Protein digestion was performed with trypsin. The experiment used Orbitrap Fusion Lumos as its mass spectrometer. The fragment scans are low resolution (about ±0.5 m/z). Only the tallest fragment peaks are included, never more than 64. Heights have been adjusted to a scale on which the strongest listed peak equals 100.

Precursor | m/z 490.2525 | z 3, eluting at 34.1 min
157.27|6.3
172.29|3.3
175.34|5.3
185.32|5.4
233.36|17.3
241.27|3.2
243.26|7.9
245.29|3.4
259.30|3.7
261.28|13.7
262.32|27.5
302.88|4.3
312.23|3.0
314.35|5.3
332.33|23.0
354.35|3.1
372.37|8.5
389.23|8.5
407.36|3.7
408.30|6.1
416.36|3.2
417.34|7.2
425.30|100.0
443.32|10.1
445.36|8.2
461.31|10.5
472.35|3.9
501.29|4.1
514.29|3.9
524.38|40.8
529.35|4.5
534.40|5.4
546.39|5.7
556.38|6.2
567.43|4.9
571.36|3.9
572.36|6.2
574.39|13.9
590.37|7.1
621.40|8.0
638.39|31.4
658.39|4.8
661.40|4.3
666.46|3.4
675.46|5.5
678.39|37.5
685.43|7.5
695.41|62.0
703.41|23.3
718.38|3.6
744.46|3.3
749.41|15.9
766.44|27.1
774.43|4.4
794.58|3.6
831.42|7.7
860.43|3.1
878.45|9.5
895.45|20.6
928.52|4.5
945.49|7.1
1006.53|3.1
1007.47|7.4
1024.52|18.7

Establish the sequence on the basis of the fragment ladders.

Given a precursor m/z of 490.2525 and a charge of 3+, the neutral mass equals 1467.736 Da.

y series from the C-terminal end, starting value H2O + H+ (19.018):
y2 262.32: +243.30 = tentatively D + K/Q, or E + N, or G + W, or R + S, order unknown
y3 425.30: +162.98 = Y
y4 524.38: +99.08 = V
y5 638.39: +114.01 = N
y6 695.41: +57.02 = G
y7 766.44: +71.03 = A
y8 895.45: +129.01 = E
y9 1024.52: +129.07 = E
The whole peptide (MH+) lies 444.22 above the last y ion, matching an unresolved gap

b series, N-terminal end first, starting from the mass of a proton (1.007):
b2 261.28: +260.27 = tentatively E + M, or F + L/I, or L/I + M(+15.99), or P + Y, order unknown
b3 332.33: +71.05 = A
b4 445.36: +113.03 = L/I
b5 574.39: +129.03 = E
b6 703.41: +129.02 = E
b7 774.43: +71.02 = A
b8 831.42: +56.99 = G
b9 945.49: +114.07 = N

From these steps alone: [260.27 Da]ALEEAGNVY[243.30 Da]. Leu and Ile weigh the same, so both are written L.

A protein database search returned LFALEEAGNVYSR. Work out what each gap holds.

LF weighs 260.152, for the gap of 260.27.
SR weighs 243.133, for the gap of 243.30.
Calculated mass 1467.736 Da; observed 1467.736 Da.

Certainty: confident, 99%
Peaks accounted for: 233.36: a2, 243.26: b2-H2O, 261.28: b2, 262.32: y2, 332.33: b3, 416.36: b8 2+, 417.34: a4, 425.30: y3, 445.36: b4, 524.38: y4, 546.39: a5, 556.38: b5-H2O, 574.39: b5, 621.40: y5-NH3, 638.39: y5, 678.39: y12 2+, 685.43: b6-H2O, 695.41: y6, 703.41: b6, 749.41: y7-NH3, 766.44: y7, 774.43: b7, 831.42: b8, 878.45: y8-NH3, 895.45: y8, 928.52: b9-NH3, 945.49: b9, 1006.53: y9-H2O, 1007.47: y9-NH3, 1024.52: y9